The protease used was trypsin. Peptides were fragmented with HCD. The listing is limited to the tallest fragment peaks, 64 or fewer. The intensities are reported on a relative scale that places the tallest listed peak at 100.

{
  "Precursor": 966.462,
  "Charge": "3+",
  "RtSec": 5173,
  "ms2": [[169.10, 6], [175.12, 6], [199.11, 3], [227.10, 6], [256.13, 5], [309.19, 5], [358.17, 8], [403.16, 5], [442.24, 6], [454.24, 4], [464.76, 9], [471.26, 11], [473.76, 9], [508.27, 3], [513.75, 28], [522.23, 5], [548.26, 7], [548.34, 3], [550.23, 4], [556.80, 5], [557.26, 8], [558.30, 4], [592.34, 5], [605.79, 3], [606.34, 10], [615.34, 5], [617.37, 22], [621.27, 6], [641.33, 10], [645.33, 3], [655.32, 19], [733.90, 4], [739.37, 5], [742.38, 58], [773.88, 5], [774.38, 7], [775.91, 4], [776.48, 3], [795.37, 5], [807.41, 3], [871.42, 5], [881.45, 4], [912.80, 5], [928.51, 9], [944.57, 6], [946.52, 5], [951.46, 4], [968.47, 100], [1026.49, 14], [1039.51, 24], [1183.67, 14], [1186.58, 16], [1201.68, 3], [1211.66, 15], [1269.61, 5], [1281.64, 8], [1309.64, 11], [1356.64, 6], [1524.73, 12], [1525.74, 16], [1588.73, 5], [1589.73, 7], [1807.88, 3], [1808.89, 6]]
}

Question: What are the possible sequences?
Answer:
#1 (tmtpro)-SRS(ph)PVDSPVPASM(ox)FAPEPSSPGAAR (98%)

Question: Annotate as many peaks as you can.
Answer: {"175.12": "y1", "471.26": "y5", "558.30": "y6", "645.33": "y7", "742.38": "y8", "871.42": "y9", "968.47": "y10", "1039.51": "y11", "1186.58": "y12", "1588.73": "y16", "548.34": "b2", "358.17": "b3^2", "1026.49": "b6", "513.75": "b6^2", "557.26": "b7^2", "605.79": "b8^2", "1309.64": "b9", "655.32": "b9^2", "739.37": "b11^2", "454.24": "y5-NH3", "951.46": "y10-NH3", "1269.61": "y13-CH4SO", "1356.64": "y14-CH4SO", "1524.73": "y16-CH4SO", "1807.88": "y19-CH4SO", "617.37": "b3-H3PO4", "309.19": "b3-H3PO4^2", "795.37": "b4-NH3", "928.51": "b6-H3PO4", "464.76": "b6-H3PO4^2", "508.27": "b7-H3PO4^2", "548.26": "b7-H2O^2", "556.80": "b8-H3PO4^2", "1211.66": "b9-H3PO4", "606.34": "b9-H3PO4^2", "733.90": "b12-H3PO4^2", "773.88": "b12-H2O^2", "807.41": "b13-H3PO4^2", "1281.64": "a9", "169.10": "PA internal", "199.11": "PE-CO internal", "227.10": "PE internal", "256.13": "PAS internal", "403.16": "PASM(ox) internal", "550.23": "PASM(ox)F internal", "621.27": "PASM(ox)FA internal", "774.38": "b12-H2O^2+i", "1525.74": "y16-CH4SO+i", "1589.73": "y16+i", "1808.89": "y19-CH4SO+i"}

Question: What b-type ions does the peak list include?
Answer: b2, b3, b6, b7, b8, b9 and b11.

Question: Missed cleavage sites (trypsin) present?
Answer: Missed sites: 1, after R2.

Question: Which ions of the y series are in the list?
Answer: y1, y5, y6, y7, y8, y9, y10, y11, y12 and y16.